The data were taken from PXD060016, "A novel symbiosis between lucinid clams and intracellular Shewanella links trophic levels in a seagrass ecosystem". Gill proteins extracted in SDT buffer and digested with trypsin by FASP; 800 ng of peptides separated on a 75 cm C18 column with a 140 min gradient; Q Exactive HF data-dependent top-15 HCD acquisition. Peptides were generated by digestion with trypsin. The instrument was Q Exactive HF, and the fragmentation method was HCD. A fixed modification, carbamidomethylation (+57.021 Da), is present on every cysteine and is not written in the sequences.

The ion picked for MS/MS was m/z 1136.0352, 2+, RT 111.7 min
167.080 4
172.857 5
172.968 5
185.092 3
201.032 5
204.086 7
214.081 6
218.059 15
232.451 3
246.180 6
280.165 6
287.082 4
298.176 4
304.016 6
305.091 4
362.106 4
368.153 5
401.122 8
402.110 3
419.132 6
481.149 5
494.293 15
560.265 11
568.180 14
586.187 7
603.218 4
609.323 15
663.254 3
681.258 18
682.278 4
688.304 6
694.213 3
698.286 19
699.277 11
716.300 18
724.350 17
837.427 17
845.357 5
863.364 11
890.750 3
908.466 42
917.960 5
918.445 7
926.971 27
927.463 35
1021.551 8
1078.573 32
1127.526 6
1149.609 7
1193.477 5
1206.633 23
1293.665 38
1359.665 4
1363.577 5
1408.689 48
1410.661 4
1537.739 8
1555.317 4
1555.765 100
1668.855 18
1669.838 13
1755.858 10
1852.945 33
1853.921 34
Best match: GCSNPSIFDSGAGIALDDTFVK (confidence 0.99)
Modified residues: only the fixed ones
Mass error: +1.5 ppm
Intensity explained: 77%
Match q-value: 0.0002
Marked peaks:
1555.77	y15+
1408.69	y14+
908.47	y8+
1293.67	y13+
1852.95	y18+
1078.57	y10+
926.97	y18++
1206.63	y12+
698.29	b7-H2O+
716.30	b7+
1668.86	y16+
724.35	y6+
837.43	y7+
609.32	y5+
218.06	b2+
494.29	y4+
699.28	b7-NH3+
863.36	b8+
560.27	internal PSIFD
1755.86	y17+
1021.55	y9+
1537.74	y15-H2O+
401.12	b4-H2O+
918.45	y18-NH3++
1149.61	y11+
586.19	b6-NH3+
419.13	b4+
280.17	internal PSI-H2O
1127.53	precursor-NH3++
246.18	y2+
688.30	a7+
1363.58	b14+
845.36	b8-H2O+
1193.48	b12+
917.96	y18-H2O++
287.08	b3-H2O+
167.08	internal PS-H2O
603.22	b6+
305.09	b3+
298.18	internal PSI
185.09	internal PS
402.11	b4-NH3+